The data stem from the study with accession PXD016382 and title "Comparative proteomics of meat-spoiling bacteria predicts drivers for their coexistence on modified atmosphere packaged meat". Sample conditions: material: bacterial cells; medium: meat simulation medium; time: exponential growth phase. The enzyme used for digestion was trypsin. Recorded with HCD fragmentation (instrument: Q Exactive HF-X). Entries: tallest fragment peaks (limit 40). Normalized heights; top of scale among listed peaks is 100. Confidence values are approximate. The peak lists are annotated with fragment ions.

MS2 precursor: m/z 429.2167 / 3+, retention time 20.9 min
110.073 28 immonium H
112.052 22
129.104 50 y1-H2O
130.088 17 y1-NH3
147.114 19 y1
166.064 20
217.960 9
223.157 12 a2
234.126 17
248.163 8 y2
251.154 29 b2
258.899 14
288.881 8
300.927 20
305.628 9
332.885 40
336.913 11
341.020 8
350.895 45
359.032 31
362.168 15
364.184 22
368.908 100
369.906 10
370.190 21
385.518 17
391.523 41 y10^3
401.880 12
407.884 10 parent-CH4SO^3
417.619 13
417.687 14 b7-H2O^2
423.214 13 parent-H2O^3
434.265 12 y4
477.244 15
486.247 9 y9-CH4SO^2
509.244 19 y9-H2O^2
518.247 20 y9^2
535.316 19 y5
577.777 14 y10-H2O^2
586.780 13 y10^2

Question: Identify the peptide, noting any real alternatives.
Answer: LHEM[+15.9949]SHTVSTK (0.99)